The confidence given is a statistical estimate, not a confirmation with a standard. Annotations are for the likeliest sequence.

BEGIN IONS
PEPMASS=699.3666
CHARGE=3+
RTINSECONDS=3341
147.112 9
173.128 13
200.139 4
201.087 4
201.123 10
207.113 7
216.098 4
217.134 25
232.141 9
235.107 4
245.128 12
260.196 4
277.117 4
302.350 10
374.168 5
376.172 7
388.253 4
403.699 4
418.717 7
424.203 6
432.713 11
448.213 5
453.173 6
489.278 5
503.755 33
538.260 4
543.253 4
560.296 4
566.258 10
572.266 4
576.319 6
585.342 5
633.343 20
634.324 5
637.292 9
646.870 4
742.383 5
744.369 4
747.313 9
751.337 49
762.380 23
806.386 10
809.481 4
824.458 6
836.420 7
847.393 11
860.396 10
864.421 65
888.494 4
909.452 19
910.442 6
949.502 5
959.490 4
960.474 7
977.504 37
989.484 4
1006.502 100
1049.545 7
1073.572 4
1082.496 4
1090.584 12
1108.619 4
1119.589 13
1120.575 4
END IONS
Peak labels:
* 147.11 = y1
* 217.13 = internal PF-CO
* 245.13 = internal PF
* 260.20 = y2
* 277.12 = internal FE
* 374.17 = internal PFE
* 376.17 = b7^2
* 388.25 = y3
* 424.20 = b8-NH3^2
* 432.71 = b8^2
* 453.17 = b4
* 503.76 = y9^2
* 538.26 = a5
* 560.30 = y10^2
* 566.26 = b5
* 576.32 = y5
* 633.34 = y6
* 637.29 = b6
* 744.37 = y7-H2O
* 751.34 = b7
* 762.38 = y7
* 836.42 = a8
* 847.39 = b8-NH3
* 864.42 = b8
* 909.45 = y8
* 910.44 = b17-NH3^2
* 959.49 = b9-H2O
* 960.47 = b9-NH3
* 977.50 = b9
* 989.48 = y9-NH3
* 1006.50 = y9
* 1073.57 = b10-NH3
* 1090.58 = b10
* 1119.59 = y10
Peptide candidates:
- GHEEIANLLLPFEGGMQLK, high, 99%
Molecular formula: C94H150N24O28S; Calculated monoisotopic mass: 2095.0772 Da; Source protein: Protein 21.1 (QR46_2721, A0A132NT91); Protein positions: 662-680; Precursor neutral mass: 2095.078 Da; Order not fixed by the main ion series: G1-E4, G15-M16

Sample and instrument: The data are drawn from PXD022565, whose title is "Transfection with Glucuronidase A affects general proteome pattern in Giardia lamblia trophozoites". The sample was taken from Giardia duodenalis assemblage B. Recorded for this sample: strain: WBC6; material: trophozoites; genotype: wild type (untransfected); medium: modified TYI-S-33. The protein sample was treated with trypsin for digestion. Fragmentation was carried out by HCD, with Q Exactive HF as the instrument.